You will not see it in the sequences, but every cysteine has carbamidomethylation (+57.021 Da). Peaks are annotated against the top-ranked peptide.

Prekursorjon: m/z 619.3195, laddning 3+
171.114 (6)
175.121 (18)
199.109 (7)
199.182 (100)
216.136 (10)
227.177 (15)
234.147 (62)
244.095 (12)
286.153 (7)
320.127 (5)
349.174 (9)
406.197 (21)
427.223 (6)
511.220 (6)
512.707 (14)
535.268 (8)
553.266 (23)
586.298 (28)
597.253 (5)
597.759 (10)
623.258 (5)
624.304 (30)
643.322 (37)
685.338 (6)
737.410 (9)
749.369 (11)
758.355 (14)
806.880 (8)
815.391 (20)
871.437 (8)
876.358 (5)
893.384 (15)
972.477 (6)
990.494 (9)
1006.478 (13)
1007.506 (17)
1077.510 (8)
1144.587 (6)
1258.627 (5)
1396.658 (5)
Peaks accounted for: 234.147 (y(2)) | 349.174 (y(3)) | 406.197 (y(4)) | 553.266 (y(5)) | 624.304 (y(6)) | 1144.587 (y(10)) | 1258.627 (y(11)) | 815.391 (y(14)++) | 227.177 (b(2)) | 216.136 (y(2)-H2O) | 990.494 (y(9)-NH3) | 685.338 (y(12)-NH3++) | 749.369 (y(13)-NH3++) | 806.880 (y(14)-NH3++) | 199.182 (a(2)) | 244.095 (internal-DQ) | 320.127 (internal-FGD)
Candidates, best first:
  LIDQQNHNK[Formyl]IAFGDSK (prob. 85%)
Modified residues: formylation on K9
Monoisotopic mass: 1854.9224 Da
Error: +7.7 ppm
Bonds covered: 8 of 15
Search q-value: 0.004
Residues whose order the peaks leave open: D3-Q5, H7-I10, S15-K16

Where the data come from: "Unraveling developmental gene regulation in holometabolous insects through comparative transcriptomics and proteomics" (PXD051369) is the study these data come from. The sample under study is from Bombyx mori. Recorded for this sample: material: whole animal; time: egg, freshly laid (white); stage: egg. For digestion, trypsin was used. Measured on Orbitrap Exploris 480 (HCD).